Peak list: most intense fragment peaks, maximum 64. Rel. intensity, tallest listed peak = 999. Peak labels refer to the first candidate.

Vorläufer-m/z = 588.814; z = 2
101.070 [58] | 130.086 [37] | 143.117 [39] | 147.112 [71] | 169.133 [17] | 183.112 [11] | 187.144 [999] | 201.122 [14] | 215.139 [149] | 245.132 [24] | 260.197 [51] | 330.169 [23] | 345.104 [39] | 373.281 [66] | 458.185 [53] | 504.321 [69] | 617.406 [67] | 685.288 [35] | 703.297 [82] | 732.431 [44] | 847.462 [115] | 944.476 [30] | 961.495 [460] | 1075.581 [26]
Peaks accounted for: y1-NH3+ = 130.086, y1+ = 147.112, a2+ = 187.144, b2+ = 215.139, IM internal = 245.132, y2+ = 260.197, b3+ = 330.169, y3+ = 373.281, y4+ = 504.321, y5+ = 617.406, y6+ = 732.431, y7+ = 847.462, y8-H2O+ = 944.476, y9+ = 1075.581
Top candidate: TLN(+0.98)N(+0.98)DIMLIK (85%); TLNN(+0.98)DIMLIK picked at isotope +1 (10%)
The 1 Da shift has two readings: isotope or deamidation.
Share of listed intensity explained: 69%; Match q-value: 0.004; Measured neutral mass: 1175.613 Da; Residues the ladder does not order: none

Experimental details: Material from Homo sapiens was analysed. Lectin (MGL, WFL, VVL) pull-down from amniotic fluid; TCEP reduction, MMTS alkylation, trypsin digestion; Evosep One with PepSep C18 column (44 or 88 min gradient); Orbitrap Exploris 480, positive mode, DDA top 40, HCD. The sample: material: amniotic fluid. The proteins had been digested by trypsin. Instrument for these spectra: Orbitrap Exploris 480.